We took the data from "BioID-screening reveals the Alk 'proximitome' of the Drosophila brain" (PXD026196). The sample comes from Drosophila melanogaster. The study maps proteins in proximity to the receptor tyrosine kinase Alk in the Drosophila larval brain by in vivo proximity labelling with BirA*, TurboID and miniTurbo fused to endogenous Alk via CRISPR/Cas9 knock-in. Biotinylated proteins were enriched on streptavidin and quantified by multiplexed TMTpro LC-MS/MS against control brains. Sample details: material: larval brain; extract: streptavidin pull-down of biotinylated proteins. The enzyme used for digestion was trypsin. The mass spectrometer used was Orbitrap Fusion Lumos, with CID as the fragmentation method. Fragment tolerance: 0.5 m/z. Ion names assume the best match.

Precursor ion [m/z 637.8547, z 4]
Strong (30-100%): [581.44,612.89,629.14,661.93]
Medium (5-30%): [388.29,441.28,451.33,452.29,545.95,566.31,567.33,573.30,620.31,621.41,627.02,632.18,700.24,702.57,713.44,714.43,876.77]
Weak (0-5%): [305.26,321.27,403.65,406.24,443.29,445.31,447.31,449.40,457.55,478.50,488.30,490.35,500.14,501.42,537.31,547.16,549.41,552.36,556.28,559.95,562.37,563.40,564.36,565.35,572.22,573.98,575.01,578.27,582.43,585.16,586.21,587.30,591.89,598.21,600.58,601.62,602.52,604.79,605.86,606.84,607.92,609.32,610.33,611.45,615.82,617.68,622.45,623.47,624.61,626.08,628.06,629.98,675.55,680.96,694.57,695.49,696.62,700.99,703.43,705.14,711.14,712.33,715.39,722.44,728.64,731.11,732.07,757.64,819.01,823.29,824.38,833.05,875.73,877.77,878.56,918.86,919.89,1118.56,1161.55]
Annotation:
m/z 406.24: b1+
m/z 451.33: y1+
m/z 452.29: y1+ iso1
m/z 545.95: b7++
m/z 566.31: y2+
m/z 567.33: y2+ iso1
m/z 573.30: y4++
m/z 581.44: b8++
m/z 629.14: b9-H2O++
m/z 632.18: b3+
m/z 702.57: b10++
m/z 713.44: y3+
m/z 714.43: y3+ iso1
m/z 1161.55: b8+
Candidate: [+304.2071]-TPEVDDEALEK[+304.2071]FDK[+304.2071]
Match probability: 99%
Elemental formula: C95[13C]21H185N19[15N]6O37 | Matched intensity: 33% | Bonds covered: 8 of 13 | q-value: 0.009 | Taxon: Bos taurus